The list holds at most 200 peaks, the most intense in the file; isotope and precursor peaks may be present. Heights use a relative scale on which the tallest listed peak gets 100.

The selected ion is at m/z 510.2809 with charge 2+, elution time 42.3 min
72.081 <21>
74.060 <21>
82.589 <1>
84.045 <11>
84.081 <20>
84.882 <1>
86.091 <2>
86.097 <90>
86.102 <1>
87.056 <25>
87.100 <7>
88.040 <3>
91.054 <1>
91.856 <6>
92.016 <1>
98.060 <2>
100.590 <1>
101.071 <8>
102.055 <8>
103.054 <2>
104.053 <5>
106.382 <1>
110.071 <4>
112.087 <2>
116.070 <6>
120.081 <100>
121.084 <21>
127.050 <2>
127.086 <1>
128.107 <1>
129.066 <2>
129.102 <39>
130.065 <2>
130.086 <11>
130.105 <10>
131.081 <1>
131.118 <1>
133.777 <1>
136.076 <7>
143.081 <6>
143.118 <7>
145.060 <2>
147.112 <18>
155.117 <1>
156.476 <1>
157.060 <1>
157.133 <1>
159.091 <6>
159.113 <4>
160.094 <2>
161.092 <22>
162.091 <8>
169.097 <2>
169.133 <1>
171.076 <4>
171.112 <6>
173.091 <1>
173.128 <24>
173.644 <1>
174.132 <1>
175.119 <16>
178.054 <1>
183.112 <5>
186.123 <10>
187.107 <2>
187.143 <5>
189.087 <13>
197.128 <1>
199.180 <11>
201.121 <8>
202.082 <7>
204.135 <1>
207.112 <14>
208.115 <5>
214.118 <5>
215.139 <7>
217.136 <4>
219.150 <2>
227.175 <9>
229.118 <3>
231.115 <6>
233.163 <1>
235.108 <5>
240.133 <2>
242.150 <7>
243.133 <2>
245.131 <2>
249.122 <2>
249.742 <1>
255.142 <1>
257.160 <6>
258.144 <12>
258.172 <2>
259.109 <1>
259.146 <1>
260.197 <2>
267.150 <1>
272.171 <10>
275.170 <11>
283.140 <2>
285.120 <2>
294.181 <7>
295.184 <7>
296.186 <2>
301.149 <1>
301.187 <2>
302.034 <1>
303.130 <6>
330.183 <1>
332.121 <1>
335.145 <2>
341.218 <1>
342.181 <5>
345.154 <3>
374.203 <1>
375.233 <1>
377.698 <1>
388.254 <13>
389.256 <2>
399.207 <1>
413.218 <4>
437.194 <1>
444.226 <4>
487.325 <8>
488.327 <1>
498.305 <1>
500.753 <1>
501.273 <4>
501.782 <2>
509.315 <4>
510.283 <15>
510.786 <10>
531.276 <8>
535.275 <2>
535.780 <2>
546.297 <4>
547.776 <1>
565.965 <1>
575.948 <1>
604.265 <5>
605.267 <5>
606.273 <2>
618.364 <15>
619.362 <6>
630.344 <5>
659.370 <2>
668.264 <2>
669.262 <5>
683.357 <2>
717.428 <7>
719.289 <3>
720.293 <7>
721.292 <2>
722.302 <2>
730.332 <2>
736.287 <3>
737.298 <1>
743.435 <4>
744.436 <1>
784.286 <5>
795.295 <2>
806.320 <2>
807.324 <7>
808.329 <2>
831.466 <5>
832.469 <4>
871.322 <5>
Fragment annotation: 147.11 y1 | 275.17 y2 | 388.25 y3 | 487.33 y4 | 618.36 y5 | 717.43 y6 | 831.47 y7 | 189.09 b2 | 303.13 b3 | 129.10 y1-H2O | 130.09 y1-NH3 | 257.16 y2-H2O | 258.14 y2-NH3 | 171.08 b2-H2O | 285.12 b3-H2O | 74.06 a1 | 161.09 a2 | 501.27 parent-H2O++ | 510.28 parent++ | 283.14 internal-SNV-H2O | 301.15 internal-SNV | 330.18 internal-VMV | 341.22 internal-VIQ | 444.23 internal-NVMV | 72.08 immonium V | 84.05 immonium Q-NH3 | 84.08 immonium K-NH3 | 86.10 immonium L/I | 87.06 immonium N | 101.07 immonium Q | 104.05 immonium M | 87.10 immonium L/I iso1 | 130.11 y1-H2O iso1 | 259.15 y2-NH3 iso1 | 389.26 y3 iso1 | 488.33 y4 iso1 | 510.79 parent++ iso1 | 619.36 y5 iso1 | 832.47 y7 iso1
Peptide matches:
1. TSNVMVIQK 99%
Modified residues: none | Precursor mass error: -0.9 ppm | Explained intensity: 45% | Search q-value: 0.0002 | Protein match: Protein kinase C-like 1 (PKC1, P24583) | Taxon: Saccharomyces cerevisiae | Precursor neutral mass: 1018.547 Da | Order not fixed by the main ion series: T1-S2

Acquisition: The sample originates from Saccharomyces cerevisiae. Conditions of this sample: strain: S288c (ATCC 204508); material: tryptic digest of whole cells with spiked-in protein digests; spike-in mixture: sample 1. Proteins were digested with trypsin. Tandem mass spectra were obtained on Q Exactive by means of HCD fragmentation.